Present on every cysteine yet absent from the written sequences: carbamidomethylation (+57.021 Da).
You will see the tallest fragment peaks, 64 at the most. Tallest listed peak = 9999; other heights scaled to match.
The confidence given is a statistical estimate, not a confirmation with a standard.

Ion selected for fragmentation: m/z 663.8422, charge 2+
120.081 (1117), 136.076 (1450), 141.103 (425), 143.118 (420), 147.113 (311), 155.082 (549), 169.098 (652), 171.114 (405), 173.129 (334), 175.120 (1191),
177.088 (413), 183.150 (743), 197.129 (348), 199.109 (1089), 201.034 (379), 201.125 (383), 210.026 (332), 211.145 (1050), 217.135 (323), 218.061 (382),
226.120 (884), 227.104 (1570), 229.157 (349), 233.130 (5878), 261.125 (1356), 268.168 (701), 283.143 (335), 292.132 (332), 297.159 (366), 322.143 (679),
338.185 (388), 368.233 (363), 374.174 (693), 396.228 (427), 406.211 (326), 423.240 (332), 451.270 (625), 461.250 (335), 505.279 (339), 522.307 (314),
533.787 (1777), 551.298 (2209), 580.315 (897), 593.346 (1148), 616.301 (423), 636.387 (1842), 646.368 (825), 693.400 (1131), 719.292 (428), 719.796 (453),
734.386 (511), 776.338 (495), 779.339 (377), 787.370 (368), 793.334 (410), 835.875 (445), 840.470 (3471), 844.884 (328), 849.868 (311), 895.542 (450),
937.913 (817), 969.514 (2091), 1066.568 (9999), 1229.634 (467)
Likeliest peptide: PYPEFLELYR (very high, 99%)
Modifications: none | Chemical formula: C65H91N13O17 | Calculated monoisotopic mass: 1325.6656 Da | Backbone bonds with an ion: 9 of 9 | From protein: Mesoderm-specific transcript homolog protein (MEST, Q5EB52) | Protein's organism: Homo sapiens | Measured neutral mass: 1325.670 Da
Peak labels: 120.081 is immonium F | 136.076 is immonium Y | 175.120 is y1 | 199.109 is internal-PE-CO | 227.104 is internal-PE | 233.130 is a2 | 261.125 is b2 | 338.185 is y2 | 374.174 is internal-PEF | 451.270 is y3 | 533.787 is y8²⁺ | 580.315 is y4 | 616.301 is internal-PEFLE | 693.400 is y5 | 840.470 is y6 | 969.514 is y7 | 1066.568 is y8 | 1229.634 is y9

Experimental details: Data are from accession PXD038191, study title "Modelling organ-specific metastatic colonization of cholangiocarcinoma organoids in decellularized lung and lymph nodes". Sample organism: Homo sapiens. Experimental condition: material: decellularized lung tissue. The peptides come from proteins digested with trypsin. Precursors were fragmented using HCD; instrument: Orbitrap Fusion Lumos.